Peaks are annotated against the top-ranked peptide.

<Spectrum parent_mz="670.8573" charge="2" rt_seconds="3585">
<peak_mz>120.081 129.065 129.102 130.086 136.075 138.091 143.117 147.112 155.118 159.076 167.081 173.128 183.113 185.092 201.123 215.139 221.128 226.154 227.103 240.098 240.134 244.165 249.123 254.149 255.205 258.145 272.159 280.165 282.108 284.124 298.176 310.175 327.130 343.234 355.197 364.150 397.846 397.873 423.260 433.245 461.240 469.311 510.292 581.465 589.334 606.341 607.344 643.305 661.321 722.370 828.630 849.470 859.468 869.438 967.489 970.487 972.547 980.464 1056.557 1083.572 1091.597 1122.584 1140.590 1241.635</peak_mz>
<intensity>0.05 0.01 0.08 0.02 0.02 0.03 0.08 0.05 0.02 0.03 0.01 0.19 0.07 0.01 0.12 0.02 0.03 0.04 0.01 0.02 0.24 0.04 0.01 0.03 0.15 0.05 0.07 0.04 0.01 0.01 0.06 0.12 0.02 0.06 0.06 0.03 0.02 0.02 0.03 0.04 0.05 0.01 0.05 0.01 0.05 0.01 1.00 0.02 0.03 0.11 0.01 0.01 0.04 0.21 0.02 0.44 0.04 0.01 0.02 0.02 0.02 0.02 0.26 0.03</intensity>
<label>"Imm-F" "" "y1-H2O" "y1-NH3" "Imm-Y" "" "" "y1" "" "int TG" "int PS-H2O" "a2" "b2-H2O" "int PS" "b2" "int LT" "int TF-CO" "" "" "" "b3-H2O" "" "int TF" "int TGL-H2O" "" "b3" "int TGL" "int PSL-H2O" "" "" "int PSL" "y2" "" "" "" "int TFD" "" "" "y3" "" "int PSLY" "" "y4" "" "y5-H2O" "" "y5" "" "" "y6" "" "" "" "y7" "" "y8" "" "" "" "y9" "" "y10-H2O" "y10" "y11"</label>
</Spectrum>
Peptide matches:
* VTGLTFDPSLYK 99%
Elemental formula: C63H97N13O19 | Explained intensity: 80% | Observed mass: 1339.700 Da

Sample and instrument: In terms of species, the sample is from Schistosoma mansoni. Sample conditions: material: esophageal fragment of adult worm; time: adult, 45 days after mouse infection. Digestion enzyme: trypsin. Spectra from Q Exactive HF.